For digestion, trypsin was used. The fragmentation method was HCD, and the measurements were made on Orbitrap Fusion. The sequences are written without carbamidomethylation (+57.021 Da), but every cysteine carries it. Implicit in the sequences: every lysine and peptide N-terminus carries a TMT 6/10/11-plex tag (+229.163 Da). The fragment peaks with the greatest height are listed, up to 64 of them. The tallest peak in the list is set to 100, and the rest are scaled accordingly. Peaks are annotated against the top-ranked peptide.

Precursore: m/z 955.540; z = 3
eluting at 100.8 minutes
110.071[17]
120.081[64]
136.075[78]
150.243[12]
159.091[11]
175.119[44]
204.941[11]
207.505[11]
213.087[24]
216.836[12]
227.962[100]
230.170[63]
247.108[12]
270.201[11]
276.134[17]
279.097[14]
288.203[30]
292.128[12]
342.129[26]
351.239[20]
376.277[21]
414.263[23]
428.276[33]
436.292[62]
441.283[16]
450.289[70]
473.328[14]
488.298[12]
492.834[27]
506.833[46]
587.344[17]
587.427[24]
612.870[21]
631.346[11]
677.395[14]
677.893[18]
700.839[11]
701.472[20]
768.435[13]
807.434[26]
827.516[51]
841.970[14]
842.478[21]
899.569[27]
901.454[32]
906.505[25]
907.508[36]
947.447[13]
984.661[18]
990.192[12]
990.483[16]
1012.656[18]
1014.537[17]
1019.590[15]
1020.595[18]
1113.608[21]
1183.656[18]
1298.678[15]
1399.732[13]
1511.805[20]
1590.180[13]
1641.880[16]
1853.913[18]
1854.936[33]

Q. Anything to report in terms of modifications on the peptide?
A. No modifications to list.

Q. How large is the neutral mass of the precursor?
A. 2863.598 Da, found by subtracting 1.00728 from the m/z and multiplying the difference by 3.

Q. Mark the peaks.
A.
136.075 → immonium Y
175.119 → y1
230.170 → tag ion
288.203 → y2
292.128 → int. GAY
342.129 → int. PDE
351.239 → b2 2+
441.283 → b4-H2O 2+
450.289 → b4 2+
506.833 → b5 2+
587.427 → b1
612.870 → b7 2+
677.395 → b8 2+
677.893 → b8 2+ isotope
701.472 → b2
807.434 → y7
841.970 → b11 2+
842.478 → b11 2+ isotope
899.569 → b4
906.505 → y8
984.661 → a5
1012.656 → b5
1019.590 → y9
1020.595 → y9 isotope
1511.805 → y13

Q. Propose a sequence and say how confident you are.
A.
- KNPTIPDELTDYIVGAYVELR (fairly confident)

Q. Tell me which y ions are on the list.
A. y1, y2, y7, y8, y9 and y13.

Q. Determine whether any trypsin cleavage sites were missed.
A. 1 left uncut: after K1.